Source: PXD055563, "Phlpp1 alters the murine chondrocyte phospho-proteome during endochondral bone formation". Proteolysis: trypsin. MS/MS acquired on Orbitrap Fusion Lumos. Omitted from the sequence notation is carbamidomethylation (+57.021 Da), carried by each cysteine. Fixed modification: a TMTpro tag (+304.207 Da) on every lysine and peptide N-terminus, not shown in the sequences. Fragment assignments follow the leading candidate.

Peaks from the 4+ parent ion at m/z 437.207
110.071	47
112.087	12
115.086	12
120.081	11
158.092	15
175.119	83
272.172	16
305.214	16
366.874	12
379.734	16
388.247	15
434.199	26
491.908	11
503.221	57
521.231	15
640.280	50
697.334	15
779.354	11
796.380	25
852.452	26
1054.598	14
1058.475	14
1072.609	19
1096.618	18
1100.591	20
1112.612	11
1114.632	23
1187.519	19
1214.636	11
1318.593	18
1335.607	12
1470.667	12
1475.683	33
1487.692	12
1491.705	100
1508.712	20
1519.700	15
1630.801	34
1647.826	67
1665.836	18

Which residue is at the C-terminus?
R = arginine.

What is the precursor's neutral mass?
Computed: 1744.799 Da. Method: (m/z − 1.00728) × 4.

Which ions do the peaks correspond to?
y1 (175.119), y5-H3PO4 (503.221), y6-H3PO4 (640.280), immonium H (110.071), b4 (852.452), y4 (434.199), y7-H3PO4 (796.380), y10-H3PO4 (1187.519), tag ion (305.214), y1-NH3 (158.092), y9-H3PO4 (1058.475), immonium R-NH3 (112.087), immonium F (120.081), b7-H3PO4 (1214.636)

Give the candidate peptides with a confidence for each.
#1 REFDRHS[+79.9663]GSDR 0.98